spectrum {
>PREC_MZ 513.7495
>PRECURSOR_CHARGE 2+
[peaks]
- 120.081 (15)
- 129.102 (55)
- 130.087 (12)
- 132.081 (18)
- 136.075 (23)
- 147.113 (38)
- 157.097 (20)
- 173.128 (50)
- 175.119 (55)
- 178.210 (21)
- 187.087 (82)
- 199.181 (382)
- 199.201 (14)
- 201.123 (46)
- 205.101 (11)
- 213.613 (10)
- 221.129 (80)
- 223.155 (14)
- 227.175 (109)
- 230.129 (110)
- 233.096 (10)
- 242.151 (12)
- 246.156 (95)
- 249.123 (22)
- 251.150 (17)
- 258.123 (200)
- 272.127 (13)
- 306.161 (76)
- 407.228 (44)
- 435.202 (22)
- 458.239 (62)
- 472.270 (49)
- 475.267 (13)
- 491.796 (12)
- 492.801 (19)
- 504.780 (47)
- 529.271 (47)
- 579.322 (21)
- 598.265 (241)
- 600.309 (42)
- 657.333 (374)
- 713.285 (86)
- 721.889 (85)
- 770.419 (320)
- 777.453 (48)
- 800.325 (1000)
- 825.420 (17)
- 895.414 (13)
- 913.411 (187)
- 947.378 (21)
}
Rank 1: LLSDYEMR
Posterior probability: 99%
Modified residues: none | Theoretical neutral mass: 1025.4852 Da | Mass error: -0.7 ppm | Explained intensity: 52% | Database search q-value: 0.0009 | Protein match: CCR4-NOT transcription complex subunit 1 (LOC113504324, A0A7E5WNX7) | Protein positions: 1519-1526 | Organism: Trichoplusia ni | Neutral mass: 1025.484 Da | Residues the ladder does not order: none
Explained peaks: 800.325 y6, 199.181 a2, 598.265 y4, 913.411 y7, 227.175 b2, 713.285 y5, 306.161 y2, 175.119 y1, 173.128 int. LS-CO, 201.123 int. LS, 136.075 imm. Y, 435.202 y3

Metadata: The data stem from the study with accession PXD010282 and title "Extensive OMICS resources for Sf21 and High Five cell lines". The study covers Spodoptera frugiperda and Trichoplusia ni. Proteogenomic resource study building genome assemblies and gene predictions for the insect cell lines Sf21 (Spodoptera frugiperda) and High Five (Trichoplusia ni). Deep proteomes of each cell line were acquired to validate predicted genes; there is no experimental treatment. For digestion, trypsin was used. The peak lists were processed by MaxQuant, which moves fragments of known charge to their 1+ m/z.